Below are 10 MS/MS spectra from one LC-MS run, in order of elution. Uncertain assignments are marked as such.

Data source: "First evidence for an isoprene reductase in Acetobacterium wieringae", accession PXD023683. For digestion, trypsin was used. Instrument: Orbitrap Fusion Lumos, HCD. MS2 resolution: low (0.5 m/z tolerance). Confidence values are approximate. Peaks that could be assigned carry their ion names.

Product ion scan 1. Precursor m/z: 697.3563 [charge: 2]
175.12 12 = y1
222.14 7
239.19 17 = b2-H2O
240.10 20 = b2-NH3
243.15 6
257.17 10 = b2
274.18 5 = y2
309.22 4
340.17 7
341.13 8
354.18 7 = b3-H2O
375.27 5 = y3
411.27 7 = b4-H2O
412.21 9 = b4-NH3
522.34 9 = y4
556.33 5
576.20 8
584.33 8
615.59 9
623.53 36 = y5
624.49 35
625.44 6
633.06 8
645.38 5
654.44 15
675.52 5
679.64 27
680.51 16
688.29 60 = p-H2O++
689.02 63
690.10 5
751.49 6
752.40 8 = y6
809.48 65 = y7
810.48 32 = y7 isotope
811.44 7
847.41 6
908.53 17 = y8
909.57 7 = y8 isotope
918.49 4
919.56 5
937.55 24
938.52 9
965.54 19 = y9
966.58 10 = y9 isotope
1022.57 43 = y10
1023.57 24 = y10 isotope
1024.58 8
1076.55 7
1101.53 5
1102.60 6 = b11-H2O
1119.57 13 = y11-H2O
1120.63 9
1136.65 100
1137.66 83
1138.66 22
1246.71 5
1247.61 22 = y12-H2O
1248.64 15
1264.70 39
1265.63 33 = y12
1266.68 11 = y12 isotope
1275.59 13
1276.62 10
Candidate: KQN(+0.98)GGVGETFTVR
ID confidence: fairly confident, 90%
Runners-up: none
PTMs: deamidation on N3; Calculated mass: 1392.6997 Da; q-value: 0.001

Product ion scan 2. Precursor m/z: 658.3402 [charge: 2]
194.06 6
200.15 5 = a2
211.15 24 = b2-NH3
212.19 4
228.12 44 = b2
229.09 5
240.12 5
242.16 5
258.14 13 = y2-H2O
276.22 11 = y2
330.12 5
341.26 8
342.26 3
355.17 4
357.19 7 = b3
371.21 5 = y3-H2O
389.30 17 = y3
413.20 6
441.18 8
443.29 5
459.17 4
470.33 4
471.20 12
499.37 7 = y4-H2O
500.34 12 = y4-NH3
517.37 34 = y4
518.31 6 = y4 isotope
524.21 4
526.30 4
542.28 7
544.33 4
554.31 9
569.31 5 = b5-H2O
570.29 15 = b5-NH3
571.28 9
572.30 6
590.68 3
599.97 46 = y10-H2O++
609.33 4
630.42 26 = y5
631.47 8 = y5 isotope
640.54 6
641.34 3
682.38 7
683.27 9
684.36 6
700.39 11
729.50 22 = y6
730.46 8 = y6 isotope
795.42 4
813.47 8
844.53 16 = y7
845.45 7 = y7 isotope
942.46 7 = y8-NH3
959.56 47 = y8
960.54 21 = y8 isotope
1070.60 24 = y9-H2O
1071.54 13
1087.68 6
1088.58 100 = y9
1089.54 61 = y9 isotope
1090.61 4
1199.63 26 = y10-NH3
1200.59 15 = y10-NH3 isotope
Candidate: VQEN(+0.98)DVIQIEK
ID confidence: fairly confident, 85%
Runners-up: none
PTMs: deamidation on N4; Calculated mass: 1314.6667 Da; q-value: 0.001

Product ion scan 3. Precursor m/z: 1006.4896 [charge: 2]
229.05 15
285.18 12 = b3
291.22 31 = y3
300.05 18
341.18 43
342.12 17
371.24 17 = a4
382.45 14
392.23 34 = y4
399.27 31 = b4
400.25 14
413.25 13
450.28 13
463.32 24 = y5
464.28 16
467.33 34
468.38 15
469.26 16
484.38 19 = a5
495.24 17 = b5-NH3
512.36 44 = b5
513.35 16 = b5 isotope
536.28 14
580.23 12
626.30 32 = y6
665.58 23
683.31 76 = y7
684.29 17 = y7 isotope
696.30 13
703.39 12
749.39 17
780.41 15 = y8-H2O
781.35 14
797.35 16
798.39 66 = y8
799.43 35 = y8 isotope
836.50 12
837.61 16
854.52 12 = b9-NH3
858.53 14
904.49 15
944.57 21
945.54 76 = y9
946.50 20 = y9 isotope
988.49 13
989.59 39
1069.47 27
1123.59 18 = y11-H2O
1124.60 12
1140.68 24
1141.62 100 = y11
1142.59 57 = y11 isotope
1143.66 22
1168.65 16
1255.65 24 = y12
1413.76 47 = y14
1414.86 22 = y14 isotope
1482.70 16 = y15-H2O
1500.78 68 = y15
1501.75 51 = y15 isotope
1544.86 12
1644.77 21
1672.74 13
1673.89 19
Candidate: VANNLSGTNPVFN(+0.98)GYATSGK
ID confidence: fairly confident, 95%
Runners-up: none
PTMs: deamidation on N13; Calculated mass: 2010.9647 Da; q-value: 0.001

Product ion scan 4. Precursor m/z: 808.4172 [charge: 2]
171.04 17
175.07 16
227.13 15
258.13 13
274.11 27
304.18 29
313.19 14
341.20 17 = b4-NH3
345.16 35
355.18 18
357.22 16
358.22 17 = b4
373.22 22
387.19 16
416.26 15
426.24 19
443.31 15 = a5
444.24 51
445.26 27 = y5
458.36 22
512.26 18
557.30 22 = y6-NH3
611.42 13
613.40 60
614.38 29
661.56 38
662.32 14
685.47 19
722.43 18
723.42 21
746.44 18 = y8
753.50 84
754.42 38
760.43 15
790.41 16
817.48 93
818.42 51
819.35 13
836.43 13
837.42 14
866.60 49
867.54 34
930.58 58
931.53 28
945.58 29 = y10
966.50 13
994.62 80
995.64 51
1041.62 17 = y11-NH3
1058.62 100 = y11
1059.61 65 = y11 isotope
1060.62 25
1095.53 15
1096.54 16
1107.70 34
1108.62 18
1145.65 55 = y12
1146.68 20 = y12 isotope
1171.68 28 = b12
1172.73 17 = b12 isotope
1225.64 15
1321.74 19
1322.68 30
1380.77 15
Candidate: ANDGISLAQTAEGALGK
ID confidence: tentative, 50%
Runners-up: none

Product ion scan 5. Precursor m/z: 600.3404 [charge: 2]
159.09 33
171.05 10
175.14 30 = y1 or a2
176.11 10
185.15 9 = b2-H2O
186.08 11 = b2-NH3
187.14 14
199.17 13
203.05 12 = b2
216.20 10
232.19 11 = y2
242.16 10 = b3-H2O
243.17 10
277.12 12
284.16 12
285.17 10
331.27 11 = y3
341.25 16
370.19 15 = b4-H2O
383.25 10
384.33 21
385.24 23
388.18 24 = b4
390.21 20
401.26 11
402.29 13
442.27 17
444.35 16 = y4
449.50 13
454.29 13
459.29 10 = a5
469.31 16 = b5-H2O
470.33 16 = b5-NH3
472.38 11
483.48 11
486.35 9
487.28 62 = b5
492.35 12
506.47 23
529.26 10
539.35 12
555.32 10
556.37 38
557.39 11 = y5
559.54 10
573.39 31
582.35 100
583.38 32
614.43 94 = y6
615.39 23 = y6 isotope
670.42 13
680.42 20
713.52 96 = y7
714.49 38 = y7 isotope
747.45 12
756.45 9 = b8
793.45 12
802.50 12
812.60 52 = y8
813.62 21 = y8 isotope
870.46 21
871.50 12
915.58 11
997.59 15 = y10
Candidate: SN(+0.98)GQVVGLLVGR
ID confidence: fairly confident, 90%
Runners-up: none
PTMs: deamidation on N2; Calculated mass: 1198.6670 Da; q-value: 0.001

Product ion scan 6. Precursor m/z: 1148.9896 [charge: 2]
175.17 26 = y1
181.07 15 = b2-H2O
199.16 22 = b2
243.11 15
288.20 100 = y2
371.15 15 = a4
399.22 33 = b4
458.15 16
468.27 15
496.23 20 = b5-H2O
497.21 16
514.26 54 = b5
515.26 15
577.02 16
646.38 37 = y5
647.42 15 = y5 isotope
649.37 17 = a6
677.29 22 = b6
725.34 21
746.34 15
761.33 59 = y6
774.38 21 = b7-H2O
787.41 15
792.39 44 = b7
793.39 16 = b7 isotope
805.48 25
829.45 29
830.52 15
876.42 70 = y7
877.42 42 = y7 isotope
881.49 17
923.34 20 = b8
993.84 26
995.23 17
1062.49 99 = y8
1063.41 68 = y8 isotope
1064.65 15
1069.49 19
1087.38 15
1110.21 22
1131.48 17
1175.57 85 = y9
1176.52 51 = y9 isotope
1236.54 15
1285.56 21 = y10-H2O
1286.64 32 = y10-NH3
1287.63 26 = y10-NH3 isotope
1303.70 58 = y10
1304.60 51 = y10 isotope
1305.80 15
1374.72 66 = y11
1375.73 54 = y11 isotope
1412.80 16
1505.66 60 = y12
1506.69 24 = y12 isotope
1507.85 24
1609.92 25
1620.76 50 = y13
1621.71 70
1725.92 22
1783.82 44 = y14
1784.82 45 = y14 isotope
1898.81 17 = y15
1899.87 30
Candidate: PTAEDYDMAQLWDDNEDIR
ID confidence: confident, 99%
Runners-up: none
PTMs: none; Calculated mass: 2295.9590 Da; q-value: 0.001

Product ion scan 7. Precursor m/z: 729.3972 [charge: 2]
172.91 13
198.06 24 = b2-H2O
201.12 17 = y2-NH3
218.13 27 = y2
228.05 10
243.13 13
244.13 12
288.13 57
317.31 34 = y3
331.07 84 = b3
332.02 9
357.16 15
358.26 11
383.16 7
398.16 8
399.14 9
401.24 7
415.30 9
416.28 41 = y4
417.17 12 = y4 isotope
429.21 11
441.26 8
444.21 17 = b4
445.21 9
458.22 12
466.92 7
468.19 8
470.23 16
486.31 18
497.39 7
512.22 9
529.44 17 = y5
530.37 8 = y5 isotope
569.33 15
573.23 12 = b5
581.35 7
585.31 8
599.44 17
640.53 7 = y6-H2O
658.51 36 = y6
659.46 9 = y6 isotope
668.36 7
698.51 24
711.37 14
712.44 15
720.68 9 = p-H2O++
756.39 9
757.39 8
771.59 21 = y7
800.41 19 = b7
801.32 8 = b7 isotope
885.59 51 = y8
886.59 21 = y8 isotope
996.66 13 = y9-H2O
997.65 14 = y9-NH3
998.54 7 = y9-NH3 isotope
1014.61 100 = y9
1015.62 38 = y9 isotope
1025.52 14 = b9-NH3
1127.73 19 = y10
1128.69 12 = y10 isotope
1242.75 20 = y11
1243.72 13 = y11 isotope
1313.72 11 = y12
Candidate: (+43.01)-TADIENIEIVVAK
ID confidence: fairly confident, 90%
Runners-up: none
PTMs: carbamylation on the N-terminus; Calculated mass: 1456.7773 Da; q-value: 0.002

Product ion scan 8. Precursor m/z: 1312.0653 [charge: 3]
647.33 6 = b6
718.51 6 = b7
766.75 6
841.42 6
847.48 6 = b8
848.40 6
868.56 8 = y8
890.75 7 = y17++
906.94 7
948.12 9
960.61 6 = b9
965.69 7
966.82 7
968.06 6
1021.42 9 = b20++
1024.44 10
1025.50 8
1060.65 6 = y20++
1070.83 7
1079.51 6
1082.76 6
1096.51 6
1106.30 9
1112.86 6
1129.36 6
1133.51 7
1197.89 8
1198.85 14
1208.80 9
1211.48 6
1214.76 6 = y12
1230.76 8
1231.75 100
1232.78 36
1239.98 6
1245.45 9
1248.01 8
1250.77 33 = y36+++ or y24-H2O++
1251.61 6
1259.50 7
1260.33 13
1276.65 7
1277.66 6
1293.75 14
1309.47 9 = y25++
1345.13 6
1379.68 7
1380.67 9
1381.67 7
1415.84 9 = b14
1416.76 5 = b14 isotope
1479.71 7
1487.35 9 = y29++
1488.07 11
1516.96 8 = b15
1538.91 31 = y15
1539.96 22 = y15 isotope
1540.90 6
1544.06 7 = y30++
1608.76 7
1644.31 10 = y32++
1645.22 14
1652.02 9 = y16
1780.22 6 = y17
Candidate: AIPDHLAELGDLAVTPEANIIKLPNISASTPQLQAAIK as its M+1 isotope
ID confidence: fairly confident, 85%
Runners-up: AIPDHLAELGDLAVTPEAN(+0.98)IIKLPNISASTPQLQAAIK (doubtful, 5%)
A deamidated peptide is hard to tell from a heavier isotope of the unmodified one.
PTMs: none; Calculated mass: 3932.1623 Da; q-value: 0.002

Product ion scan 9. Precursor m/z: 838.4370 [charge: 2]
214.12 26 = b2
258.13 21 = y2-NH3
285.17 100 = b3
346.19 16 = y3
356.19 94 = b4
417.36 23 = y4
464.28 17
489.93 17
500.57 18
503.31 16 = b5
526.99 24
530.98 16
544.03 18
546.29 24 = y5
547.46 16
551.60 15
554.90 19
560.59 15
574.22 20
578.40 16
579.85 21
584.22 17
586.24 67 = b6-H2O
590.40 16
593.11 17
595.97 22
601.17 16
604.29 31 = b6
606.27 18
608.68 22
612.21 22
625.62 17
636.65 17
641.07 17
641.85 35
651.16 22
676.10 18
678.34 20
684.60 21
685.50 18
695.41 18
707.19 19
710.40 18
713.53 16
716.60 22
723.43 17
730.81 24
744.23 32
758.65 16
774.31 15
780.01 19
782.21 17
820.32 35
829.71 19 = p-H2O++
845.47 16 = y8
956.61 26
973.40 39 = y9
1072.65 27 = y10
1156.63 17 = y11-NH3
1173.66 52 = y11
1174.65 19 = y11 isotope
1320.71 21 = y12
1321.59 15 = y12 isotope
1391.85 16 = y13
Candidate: (+43.01)-GIAAFTVQEAVEAAQK
ID confidence: fairly confident, 90%
Runners-up: none
PTMs: carbamylation on the N-terminus; Calculated mass: 1674.8577 Da; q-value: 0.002

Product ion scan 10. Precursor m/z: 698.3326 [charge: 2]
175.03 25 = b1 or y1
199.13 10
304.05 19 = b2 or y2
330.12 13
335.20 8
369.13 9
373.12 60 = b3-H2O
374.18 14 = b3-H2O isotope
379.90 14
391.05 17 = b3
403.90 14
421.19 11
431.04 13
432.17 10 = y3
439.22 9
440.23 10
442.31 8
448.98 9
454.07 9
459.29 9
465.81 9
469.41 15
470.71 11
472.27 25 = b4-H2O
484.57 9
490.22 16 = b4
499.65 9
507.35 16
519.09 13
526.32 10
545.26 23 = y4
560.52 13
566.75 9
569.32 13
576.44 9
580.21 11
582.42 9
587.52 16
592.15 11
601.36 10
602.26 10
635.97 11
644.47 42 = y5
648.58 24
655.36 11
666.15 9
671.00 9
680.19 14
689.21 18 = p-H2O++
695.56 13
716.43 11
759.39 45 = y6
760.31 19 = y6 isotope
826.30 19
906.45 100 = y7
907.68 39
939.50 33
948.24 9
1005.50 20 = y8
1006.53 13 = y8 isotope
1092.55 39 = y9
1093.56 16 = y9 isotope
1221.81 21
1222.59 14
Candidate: (+43.01)-MESVFDVLQER
ID confidence: fairly confident, 85%
Runners-up: none
PTMs: carbamylation on the N-terminus; Calculated mass: 1394.6500 Da; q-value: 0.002